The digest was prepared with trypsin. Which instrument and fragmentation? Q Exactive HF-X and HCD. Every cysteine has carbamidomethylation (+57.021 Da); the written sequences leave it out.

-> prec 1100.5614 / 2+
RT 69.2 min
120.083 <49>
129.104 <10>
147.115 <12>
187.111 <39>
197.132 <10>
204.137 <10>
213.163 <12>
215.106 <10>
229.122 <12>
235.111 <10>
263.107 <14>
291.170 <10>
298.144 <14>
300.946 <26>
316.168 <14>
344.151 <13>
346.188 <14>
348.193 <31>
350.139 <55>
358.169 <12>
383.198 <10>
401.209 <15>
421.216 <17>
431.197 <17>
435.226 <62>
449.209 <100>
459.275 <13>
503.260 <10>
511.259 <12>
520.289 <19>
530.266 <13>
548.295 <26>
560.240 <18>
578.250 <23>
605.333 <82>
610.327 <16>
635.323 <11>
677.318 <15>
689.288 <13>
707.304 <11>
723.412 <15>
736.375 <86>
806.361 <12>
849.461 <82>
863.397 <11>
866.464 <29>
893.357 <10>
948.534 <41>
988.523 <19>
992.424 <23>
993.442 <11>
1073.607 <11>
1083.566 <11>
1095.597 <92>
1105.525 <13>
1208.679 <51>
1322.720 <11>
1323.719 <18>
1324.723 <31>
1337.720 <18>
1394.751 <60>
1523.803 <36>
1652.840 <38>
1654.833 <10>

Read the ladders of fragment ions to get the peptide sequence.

Given a precursor m/z of 1100.5614 and a charge of 2+, the neutral mass equals 2199.108 Da.

y ladder as read from the C-terminus, with water plus a proton (19.018) as the base:
y1 147.115: +128.097 = K
y2 204.137: +57.022 = G
y3 291.170: +87.033 = S
y4 348.193: +57.023 = G
y5 435.226: +87.033 = S
y7 605.333: +170.107 = tentatively A + V, or G + L/I, order unknown
y8 736.375: +131.042 = M
y9 849.461: +113.086 = L/I
y10 948.534: +99.073 = V
y11 1095.597: +147.063 = F
y12 1208.679: +113.082 = L/I
y13 1337.720: +129.041 = E
y14 1394.751: +57.031 = G
y15 1523.803: +129.052 = E
y16 1652.840: +129.037 = E
Delta mass, final y ion to intact peptide (MH+): 547.28 = a stretch that the mass alone does not identify

b ions read from the N-terminal end; the starting point is a proton (1.007):
b2 187.111: +186.104 = tentatively S + V, order unknown
b4 449.209: +262.098 = tentatively D + F, or M + M, order unknown
b6 677.318: +228.109 = tentatively D + L/I, or E + V, or M + P, order unknown
b7 806.361: +129.043 = E
b8 863.397: +57.036 = G
b9 992.424: +129.027 = E
b10 1105.525: +113.101 = L/I

Between the cleavages of b 449.209 and y 1652.840, by the precursor mass: 99.07 = V

These singly charged ions give only part of the sequence: <gap 186.104><gap 262.098>VEEGELFVLM<gap 170.107>SGSGK. Leu and Ile weigh the same, so both are written L.

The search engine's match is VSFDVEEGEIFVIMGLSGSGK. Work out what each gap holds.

186.104 Da is VS, whose residues add up to 186.100.
262.098 Da is FD, whose residues add up to 262.095.
170.107 Da is GL, whose residues add up to 170.106.
Total: 2199.077 Da calculated, 2199.108 Da from the precursor.

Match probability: 99%
Peaks accounted for: y1 +K = 147.115, y2 +G = 204.137, y3 +S = 291.170, y4 +G = 348.193, y5 +S = 435.226, y7 +GL = 605.333, y8 +M = 736.375, y9 +I = 849.461, y10 +V = 948.534, y11 +F = 1095.597, y11^2+ = 548.295, y12 +I = 1208.679, y13 +E = 1337.720, y14 +G = 1394.751, y15 +E = 1523.803, y16 +E = 1652.840, b2 +VS = 187.111, b4 +FD = 449.209, b6 +VE = 677.318, b7 +E = 806.361, b8 +G = 863.397, b9 +E = 992.424, b10 +I = 1105.525, y1-18 = 129.104, b3-18 = 316.168, b4-18 = 431.197, b5-18 = 530.266, a4 = 421.216, internal VI = 213.163, internal DV = 215.106, internal VE = 229.122, internal SF = 235.111, internal FD = 263.107, internal DVE = 344.151, internal SFD = 350.139, imm. F = 120.083